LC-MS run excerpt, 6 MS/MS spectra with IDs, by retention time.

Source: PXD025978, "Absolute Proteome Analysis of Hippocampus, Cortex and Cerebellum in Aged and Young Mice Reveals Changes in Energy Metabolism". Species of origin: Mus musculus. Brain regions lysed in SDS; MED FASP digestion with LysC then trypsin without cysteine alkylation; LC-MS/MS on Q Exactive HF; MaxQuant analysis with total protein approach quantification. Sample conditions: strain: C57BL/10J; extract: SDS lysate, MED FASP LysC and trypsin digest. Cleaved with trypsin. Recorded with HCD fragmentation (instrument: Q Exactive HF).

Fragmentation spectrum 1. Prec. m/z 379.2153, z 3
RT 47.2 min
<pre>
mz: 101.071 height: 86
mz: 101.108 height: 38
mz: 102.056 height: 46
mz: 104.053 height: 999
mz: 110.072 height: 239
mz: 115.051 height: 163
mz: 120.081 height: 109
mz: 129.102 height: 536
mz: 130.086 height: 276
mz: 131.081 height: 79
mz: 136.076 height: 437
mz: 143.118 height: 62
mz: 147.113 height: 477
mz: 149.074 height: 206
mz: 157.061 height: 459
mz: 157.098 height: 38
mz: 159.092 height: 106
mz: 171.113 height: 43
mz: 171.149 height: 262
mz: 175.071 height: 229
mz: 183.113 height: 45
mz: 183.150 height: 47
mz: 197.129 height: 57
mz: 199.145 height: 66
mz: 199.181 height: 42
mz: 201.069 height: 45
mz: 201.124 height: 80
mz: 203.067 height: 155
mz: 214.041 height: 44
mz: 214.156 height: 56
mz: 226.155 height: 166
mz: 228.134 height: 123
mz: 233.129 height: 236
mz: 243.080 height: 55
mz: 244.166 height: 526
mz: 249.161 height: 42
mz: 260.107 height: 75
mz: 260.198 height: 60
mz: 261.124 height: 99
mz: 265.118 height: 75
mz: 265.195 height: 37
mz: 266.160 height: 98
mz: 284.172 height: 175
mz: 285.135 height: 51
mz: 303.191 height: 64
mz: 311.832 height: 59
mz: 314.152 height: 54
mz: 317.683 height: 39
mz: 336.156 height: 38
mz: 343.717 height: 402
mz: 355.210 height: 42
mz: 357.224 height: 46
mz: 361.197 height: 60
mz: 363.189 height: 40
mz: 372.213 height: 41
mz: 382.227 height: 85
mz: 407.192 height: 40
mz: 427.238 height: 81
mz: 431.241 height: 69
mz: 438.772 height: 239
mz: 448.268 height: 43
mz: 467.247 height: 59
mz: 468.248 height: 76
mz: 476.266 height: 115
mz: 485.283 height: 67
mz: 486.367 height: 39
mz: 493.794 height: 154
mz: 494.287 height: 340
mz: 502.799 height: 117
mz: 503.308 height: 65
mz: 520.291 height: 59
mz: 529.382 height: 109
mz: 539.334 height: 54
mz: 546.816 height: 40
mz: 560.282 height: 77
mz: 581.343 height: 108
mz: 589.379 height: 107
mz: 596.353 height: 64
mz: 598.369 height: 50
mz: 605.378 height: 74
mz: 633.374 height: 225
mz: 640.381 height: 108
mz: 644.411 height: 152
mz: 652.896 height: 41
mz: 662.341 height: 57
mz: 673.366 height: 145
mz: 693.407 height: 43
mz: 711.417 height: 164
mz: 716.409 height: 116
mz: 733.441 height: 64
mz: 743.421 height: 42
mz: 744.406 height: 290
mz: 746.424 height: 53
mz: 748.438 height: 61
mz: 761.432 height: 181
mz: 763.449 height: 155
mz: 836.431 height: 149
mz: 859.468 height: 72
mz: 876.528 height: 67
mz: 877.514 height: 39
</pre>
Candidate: MQLSRIYPK
Reliability: secure, 99%
Lower-ranked matches: none close
Matched intensity: 40%
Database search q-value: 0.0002
Order not fixed by the main ion series: S4-Y7
Peak annotations: 101.071 is Q immonium, 101.108 is K immonium, 104.053 is M immonium, 129.102 is y1-H2O, 130.086 is y1-NH3, 136.076 is Y immonium, 147.113 is y1, 226.155 is y2-H2O, 243.080 is b2-NH3, 244.166 is y2, 260.107 is b2, 357.224 is int LSR, 382.227 is y6(2+), 438.772 is y7(2+), 485.283 is int QLSR, 493.794 is y8-H2O(2+), 494.287 is y8-NH3(2+), 502.799 is y8(2+), 520.291 is int SRIY, 746.424 is y6-NH3, 763.449 is y6, 876.528 is y7

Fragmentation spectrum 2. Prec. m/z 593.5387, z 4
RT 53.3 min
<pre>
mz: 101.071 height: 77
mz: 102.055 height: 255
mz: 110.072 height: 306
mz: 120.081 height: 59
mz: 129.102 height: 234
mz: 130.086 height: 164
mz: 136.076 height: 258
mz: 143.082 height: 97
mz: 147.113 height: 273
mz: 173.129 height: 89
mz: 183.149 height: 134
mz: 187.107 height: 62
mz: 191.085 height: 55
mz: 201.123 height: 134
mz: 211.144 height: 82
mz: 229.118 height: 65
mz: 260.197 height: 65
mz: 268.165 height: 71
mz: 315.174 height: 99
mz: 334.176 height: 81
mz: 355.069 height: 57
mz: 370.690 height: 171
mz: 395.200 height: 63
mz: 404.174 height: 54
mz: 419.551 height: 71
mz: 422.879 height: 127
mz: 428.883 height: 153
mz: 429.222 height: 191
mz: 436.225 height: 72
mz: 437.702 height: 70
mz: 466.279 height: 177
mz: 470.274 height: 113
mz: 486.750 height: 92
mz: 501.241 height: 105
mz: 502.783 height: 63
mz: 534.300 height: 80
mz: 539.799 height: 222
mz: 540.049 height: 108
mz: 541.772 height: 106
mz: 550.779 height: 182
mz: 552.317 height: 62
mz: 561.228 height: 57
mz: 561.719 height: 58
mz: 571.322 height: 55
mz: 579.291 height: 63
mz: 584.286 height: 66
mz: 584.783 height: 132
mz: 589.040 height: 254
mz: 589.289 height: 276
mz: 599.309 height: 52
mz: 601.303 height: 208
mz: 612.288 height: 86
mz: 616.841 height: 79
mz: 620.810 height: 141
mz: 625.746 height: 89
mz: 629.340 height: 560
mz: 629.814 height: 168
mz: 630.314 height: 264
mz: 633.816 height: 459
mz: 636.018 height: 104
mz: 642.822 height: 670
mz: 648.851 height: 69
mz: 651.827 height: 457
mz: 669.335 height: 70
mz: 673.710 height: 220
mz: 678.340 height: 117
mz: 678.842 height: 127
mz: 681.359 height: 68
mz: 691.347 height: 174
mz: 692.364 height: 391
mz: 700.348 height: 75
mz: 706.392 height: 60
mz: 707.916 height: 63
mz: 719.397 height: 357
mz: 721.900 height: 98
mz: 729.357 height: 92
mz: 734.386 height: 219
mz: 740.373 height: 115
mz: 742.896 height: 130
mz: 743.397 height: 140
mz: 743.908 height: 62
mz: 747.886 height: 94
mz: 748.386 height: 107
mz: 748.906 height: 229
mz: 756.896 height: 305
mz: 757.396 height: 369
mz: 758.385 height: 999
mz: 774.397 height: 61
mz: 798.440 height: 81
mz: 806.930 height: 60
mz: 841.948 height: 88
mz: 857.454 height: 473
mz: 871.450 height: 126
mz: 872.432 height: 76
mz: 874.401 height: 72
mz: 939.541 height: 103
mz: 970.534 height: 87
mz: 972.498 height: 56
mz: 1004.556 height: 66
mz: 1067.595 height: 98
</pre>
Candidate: QHRESGEGEEEVADSARLMLK
Reliability: probable, 90%
Lower-ranked matches: none close
Matched intensity: 15%
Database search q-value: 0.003
Protein: Leucine-rich repeat-containing protein 47 (Lrrc47, Q505F5)
Order not fixed by the main ion series: Q1-E7, G8-E9, A13-M19
Peak annotations: 101.071 is a1, 102.055 is E immonium, 110.072 is H immonium, 129.102 is y1-H2O, 130.086 is y1-NH3, 147.113 is y1, 260.197 is y2, 404.174 is b7-NH3(2+), 502.783 is y9(2+), 552.317 is y10(2+), 589.040 is prec-H2O(4+), 589.289 is prec-NH3(4+), 616.841 is y11(2+), 681.359 is y12(2+), 774.397 is y14(2+), 1004.556 is y9
Further peaks fit a co-eluting peptide: TRLEAYHTQTTPLVEYYRK (4+), giving 466.279 is y3, 571.322 is b5, 629.340 is y4, 734.386 is b6, 758.385 is y5, 857.454 is y6, 970.534 is y7, 972.498 is b8, 1067.595 is y8

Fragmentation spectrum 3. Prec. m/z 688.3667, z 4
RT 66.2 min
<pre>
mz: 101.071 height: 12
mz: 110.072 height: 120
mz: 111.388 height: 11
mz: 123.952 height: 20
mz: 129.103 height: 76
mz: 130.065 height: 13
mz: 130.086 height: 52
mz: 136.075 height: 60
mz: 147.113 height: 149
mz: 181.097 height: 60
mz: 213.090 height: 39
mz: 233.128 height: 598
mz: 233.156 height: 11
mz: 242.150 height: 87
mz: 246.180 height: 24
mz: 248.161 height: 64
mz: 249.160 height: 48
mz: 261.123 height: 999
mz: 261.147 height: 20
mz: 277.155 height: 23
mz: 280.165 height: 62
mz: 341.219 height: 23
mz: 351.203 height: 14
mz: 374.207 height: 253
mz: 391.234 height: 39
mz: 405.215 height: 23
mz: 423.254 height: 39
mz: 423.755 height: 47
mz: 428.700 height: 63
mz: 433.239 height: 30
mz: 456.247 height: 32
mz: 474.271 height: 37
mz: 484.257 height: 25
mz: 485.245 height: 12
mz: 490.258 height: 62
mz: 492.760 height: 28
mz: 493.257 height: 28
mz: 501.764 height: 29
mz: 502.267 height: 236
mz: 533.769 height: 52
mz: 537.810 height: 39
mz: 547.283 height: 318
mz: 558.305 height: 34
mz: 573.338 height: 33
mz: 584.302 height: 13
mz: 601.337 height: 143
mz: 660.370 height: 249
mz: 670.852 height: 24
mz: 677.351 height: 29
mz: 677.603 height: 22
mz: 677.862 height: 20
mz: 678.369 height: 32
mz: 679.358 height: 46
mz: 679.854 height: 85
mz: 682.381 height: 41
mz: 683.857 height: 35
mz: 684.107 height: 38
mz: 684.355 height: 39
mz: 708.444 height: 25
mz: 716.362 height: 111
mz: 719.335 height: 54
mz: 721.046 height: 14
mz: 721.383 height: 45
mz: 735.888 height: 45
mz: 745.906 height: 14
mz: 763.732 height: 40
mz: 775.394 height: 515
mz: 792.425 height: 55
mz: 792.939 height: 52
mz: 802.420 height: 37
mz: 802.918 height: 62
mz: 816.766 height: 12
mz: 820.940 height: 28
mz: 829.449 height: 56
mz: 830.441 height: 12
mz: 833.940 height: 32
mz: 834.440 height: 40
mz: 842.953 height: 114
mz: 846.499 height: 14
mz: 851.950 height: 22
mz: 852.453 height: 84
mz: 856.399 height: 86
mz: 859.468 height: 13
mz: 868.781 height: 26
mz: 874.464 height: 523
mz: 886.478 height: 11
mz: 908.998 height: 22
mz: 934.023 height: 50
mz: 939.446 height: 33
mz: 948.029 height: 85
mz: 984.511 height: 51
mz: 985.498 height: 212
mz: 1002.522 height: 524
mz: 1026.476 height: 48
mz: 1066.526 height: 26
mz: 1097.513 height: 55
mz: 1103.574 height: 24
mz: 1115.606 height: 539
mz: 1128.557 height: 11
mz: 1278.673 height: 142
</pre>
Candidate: NSEELRSQIRSGIITPIHEQWEK
Reliability: probable, 90%
Lower-ranked matches: none close
Matched intensity: 21%
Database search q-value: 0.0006
Protein: Proteasome inhibitor PI31 subunit (Psmf1, Q8BHL8)
Order not fixed by the main ion series: N1-R10, W21-E22
Peak annotations: 101.071 is Q immonium, 110.072 is H immonium, 129.103 is y1-H2O, 130.086 is y1-NH3, 147.113 is y1, 405.215 is b10(3+), 428.700 is y6(2+), 484.257 is y12(3+), 485.245 is y7(2+), 533.769 is y8(2+), 584.302 is y9(2+), 679.358 is b12(2+), 683.857 is prec-H2O(4+), 684.107 is prec-NH3(4+), 684.355 is prec-NH3(4+) isotope, 719.335 is y5, 721.046 is b19(3+), 735.888 is b13(2+), 763.732 is b20(3+), 792.425 is b14(2+), 833.940 is b15-H2O(2+), 834.440 is b15-NH3(2+), 842.953 is b15(2+), 856.399 is y6, 868.781 is b22(3+), 948.029 is b17(2+), 1002.522 is y17-H2O(2+), 1066.526 is y8

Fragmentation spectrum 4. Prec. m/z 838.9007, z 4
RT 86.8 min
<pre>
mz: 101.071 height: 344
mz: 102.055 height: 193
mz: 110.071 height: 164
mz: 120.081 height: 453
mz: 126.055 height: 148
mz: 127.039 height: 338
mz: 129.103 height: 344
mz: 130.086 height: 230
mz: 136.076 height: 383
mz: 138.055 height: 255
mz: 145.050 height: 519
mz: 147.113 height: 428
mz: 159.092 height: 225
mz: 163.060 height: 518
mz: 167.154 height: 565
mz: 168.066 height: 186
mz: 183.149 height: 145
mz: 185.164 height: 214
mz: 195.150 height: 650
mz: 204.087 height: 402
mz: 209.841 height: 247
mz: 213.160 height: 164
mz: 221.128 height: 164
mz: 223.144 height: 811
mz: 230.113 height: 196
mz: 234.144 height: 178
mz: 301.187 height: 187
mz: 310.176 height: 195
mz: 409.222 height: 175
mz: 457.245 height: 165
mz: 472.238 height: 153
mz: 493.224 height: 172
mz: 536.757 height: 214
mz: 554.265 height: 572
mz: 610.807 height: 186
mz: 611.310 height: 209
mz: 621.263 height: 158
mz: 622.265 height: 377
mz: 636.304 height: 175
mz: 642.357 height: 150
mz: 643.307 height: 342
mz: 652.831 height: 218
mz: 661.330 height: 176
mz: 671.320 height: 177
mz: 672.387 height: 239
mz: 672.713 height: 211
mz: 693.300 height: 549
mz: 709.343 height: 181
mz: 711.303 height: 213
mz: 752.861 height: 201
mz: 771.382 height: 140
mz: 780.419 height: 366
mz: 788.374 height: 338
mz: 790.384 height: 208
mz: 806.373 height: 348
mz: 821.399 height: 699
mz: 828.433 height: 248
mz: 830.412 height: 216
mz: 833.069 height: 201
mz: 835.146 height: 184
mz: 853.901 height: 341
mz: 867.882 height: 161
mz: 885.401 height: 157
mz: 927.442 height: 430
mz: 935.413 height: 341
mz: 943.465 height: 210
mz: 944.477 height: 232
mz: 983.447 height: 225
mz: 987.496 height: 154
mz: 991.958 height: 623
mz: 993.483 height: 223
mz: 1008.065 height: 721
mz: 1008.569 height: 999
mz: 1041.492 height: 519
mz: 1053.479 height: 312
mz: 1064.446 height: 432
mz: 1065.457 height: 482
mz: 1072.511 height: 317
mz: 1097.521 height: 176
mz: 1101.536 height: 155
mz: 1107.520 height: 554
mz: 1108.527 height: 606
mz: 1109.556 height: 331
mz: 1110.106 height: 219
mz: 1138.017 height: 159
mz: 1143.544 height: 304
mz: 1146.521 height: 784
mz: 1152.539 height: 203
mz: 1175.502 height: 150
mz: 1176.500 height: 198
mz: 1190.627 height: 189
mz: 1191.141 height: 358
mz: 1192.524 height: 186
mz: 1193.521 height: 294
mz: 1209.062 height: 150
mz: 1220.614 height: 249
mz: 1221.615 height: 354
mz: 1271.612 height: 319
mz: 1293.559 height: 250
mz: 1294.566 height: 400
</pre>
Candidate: SVRLDAWDEAQVEFMASHGNEAARATFESK
Reliability: secure, 99%
Lower-ranked matches: none close
Matched intensity: 28%
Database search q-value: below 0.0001
Protein: ArfGAP with dual PH domains 1 (Adap1, E9PY16)
Order not fixed by the main ion series: S1-A6, H18-N20, E21-A25, T26-E28
Peak annotations: 101.071 is Q immonium, 102.055 is E immonium, 110.071 is H immonium, 120.081 is F immonium, 129.103 is y1-H2O, 130.086 is y1-NH3, 147.113 is y1, 159.092 is W immonium, 234.144 is y2, 472.238 is b8(2+), 493.224 is y4-NH3, 536.757 is b9(2+), 611.310 is y5, 636.304 is b11(2+), 642.357 is b6, 709.343 is y13(2+), 752.861 is y14(2+), 788.374 is y15(2+), 828.433 is b7, 853.901 is y16(2+), 927.442 is y17(2+), 943.465 is b8, 944.477 is b8 isotope, 983.447 is y18-NH3(2+), 991.958 is y18(2+), 1041.492 is y19(2+), 1072.511 is b9, 1109.556 is y10, 1143.544 is b10, 1271.612 is b11

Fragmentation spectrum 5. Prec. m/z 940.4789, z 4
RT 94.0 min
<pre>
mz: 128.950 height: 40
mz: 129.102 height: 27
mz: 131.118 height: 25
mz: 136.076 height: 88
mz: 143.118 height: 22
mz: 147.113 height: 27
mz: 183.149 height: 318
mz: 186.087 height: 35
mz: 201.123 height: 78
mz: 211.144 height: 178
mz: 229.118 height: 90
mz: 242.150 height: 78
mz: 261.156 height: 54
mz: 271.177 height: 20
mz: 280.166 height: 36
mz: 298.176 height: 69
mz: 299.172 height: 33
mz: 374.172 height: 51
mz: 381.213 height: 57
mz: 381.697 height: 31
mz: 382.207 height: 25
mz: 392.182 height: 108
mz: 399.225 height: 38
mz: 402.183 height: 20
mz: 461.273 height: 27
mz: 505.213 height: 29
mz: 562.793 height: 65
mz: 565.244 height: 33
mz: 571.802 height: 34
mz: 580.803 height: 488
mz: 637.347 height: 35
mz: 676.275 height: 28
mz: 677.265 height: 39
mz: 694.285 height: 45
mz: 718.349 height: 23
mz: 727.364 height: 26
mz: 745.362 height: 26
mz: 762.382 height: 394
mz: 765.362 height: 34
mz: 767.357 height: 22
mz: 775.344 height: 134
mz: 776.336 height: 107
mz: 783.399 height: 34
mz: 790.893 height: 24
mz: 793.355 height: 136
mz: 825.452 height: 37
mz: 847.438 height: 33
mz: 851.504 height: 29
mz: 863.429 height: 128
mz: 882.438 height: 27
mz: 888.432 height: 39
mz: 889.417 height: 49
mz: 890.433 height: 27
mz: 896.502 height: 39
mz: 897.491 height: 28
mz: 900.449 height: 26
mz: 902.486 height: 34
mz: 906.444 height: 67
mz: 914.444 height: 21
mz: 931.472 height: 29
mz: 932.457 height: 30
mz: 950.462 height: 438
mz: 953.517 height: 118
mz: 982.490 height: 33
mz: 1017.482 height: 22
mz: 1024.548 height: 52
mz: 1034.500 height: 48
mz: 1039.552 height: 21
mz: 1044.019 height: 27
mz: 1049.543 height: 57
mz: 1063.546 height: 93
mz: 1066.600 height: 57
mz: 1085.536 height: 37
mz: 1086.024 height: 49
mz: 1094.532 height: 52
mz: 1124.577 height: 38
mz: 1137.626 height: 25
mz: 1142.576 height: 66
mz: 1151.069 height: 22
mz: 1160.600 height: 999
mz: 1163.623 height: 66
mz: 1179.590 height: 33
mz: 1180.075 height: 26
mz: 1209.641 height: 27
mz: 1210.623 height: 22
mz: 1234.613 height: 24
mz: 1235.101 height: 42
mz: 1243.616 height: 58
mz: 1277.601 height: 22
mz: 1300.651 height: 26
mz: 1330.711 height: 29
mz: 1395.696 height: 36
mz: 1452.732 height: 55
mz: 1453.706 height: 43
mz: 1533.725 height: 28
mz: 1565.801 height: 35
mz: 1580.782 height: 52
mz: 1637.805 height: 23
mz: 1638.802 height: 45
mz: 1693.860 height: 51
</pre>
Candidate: EVYMGNVIQGGEGQAPTRQATLGAGLPISTPCTTVNK
Reliability: secure, 99%
Lower-ranked matches: none close
Matched intensity: 77%
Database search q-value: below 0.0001
Protein: Acetyl-CoA acetyltransferase, mitochondrial (Acat1, Q8QZT1)
Order not fixed by the main ion series: M4-N6, G10-E12, G13-A15, P16-A20, P31-T33, T34-V35
Peak annotations: 129.102 is y1-H2O, 136.076 is Y immonium, 147.113 is y1, 183.149 is int LP-CO, 186.087 is int QG, 201.123 is a2, 211.144 is int LP, 229.118 is b2, 242.150 is int IQ, 261.156 is y2, 280.166 is int PIS-H2O, 298.176 is int PIS, 299.172 is int IQG, 374.172 is b3-H2O, 381.697 is y7(2+), 392.182 is b3, 399.225 is int PIST, 402.183 is int MGNV, 461.273 is y4, 505.213 is b4-H2O, 571.802 is y11-H2O(2+), 580.803 is y11(2+), 637.347 is y12(2+), 676.275 is b6-H2O, 677.265 is b6-NH3, 694.285 is b6, 745.362 is y7-NH3, 762.382 is y7, 765.362 is a7, 775.344 is b7-H2O, 776.336 is b7-NH3, 793.355 is b7, 863.429 is y8, 888.432 is b8-H2O, 889.417 is b8-NH3, 906.444 is b8, 932.457 is y9-H2O, 950.462 is y9, 1017.482 is b9-NH3, 1034.500 is b9, 1044.019 is b20(2+), 1063.546 is y10, 1085.536 is b21-H2O(2+), 1086.024 is b21-NH3(2+), 1094.532 is b21(2+), 1142.576 is y11-H2O, 1151.069 is b22(2+), 1160.600 is y11, 1179.590 is b23(2+), 1210.623 is y36(3+), 1234.613 is b25-H2O(2+), 1235.101 is b25-NH3(2+), 1243.616 is b25(2+), 1277.601 is b12, 1330.711 is y13, 1533.725 is b15

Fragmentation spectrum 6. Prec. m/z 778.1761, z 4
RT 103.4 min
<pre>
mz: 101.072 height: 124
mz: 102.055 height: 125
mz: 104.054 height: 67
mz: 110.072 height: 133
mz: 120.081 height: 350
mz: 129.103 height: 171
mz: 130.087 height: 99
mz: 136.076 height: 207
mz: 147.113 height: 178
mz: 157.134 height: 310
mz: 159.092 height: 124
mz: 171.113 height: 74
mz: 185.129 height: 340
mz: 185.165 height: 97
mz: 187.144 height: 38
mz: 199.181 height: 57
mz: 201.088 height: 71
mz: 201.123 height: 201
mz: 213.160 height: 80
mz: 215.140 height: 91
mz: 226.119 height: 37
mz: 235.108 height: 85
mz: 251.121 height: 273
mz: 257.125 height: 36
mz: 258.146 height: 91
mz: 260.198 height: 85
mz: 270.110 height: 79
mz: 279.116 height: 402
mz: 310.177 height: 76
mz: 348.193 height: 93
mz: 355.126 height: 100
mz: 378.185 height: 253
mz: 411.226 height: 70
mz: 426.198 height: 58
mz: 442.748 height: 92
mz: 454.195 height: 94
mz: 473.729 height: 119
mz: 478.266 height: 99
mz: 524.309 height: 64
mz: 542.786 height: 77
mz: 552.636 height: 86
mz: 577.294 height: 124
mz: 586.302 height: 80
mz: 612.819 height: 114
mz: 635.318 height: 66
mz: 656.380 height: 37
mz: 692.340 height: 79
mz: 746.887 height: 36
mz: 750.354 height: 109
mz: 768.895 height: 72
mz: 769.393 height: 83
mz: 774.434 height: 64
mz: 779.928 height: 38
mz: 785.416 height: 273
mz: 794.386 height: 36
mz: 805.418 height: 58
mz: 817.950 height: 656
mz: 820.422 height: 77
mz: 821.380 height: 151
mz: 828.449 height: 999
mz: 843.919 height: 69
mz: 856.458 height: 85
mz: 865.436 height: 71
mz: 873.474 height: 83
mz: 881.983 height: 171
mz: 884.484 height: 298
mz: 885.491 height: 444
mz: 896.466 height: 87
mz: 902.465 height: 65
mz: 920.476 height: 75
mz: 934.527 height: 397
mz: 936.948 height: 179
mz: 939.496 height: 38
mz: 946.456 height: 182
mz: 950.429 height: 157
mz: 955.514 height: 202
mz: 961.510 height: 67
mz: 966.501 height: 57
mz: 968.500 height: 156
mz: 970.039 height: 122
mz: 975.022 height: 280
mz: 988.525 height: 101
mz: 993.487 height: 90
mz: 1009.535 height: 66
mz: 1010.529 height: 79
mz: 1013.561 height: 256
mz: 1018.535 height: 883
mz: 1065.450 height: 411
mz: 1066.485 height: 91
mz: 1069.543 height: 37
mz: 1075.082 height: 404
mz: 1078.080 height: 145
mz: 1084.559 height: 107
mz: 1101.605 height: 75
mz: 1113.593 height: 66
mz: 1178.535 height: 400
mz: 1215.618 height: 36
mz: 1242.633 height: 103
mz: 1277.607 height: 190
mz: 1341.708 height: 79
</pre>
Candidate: DIGRLTEVAESAVIPQWQRQELQTTLK
Reliability: probable, 90%
Lower-ranked matches: none close
Matched intensity: 33%
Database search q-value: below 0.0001
Protein: Alanine--tRNA ligase, mitochondrial (Aars2, Q14CH7)
Order not fixed by the main ion series: D1-T6, Q16-T25
Peak annotations: 101.072 is Q immonium, 102.055 is E immonium, 129.103 is y1-H2O, 130.087 is y1-NH3, 147.113 is y1, 159.092 is W immonium, 201.123 is a2, 258.146 is a3, 260.198 is y2, 442.748 is b8(2+), 478.266 is b9(2+), 542.786 is b10(2+), 552.636 is y13(3+), 577.294 is b11-H2O(2+), 586.302 is b11(2+), 612.819 is b12-H2O(2+), 656.380 is b6, 779.928 is y12(2+), 785.416 is b7, 828.449 is y13(2+), 884.484 is b8, 934.527 is y15(2+), 955.514 is b9, 970.039 is y16(2+), 988.525 is b26(3+), 1013.561 is y17(2+), 1078.080 is y18(2+), 1084.559 is b10, 1113.593 is y19(2+), 1242.633 is b12, 1341.708 is b13